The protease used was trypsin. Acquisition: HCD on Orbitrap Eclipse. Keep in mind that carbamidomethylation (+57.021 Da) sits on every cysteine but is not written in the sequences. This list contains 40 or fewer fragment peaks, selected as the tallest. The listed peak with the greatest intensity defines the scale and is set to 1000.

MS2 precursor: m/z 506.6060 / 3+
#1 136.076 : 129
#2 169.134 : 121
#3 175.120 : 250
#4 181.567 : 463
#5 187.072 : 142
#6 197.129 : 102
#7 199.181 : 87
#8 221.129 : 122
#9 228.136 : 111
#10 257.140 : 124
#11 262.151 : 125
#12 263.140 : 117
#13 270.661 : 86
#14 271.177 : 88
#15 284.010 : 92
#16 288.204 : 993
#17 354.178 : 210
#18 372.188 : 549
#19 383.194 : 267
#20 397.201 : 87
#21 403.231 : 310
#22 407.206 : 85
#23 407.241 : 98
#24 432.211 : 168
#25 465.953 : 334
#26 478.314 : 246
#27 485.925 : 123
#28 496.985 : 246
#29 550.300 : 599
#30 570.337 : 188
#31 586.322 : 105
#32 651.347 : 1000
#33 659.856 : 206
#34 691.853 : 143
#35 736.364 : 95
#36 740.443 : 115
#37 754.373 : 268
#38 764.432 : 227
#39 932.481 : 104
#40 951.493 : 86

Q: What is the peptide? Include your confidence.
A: NSK(ac)PVGELTFDLR
Certainty: good
Other candidates: (ac)-NSKPVGELTFDLR (speculative)
Positional isomers that this scan does not fully resolve.

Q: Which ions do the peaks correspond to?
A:
y5	651.347
y2	288.204
y4	550.300
b3	372.188
y3	403.231
b7	754.373
internal-PVGE	383.194
y1	175.120
y6	764.432
b3-H2O	354.178
internal-GE	187.072
internal-PV-CO	169.134
y8-H2O	932.481
internal-PV	197.129
b7-H2O	736.364
y2-NH3	271.177

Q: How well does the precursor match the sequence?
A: The calculated m/z is 506.6035, so the error is +5.0 ppm.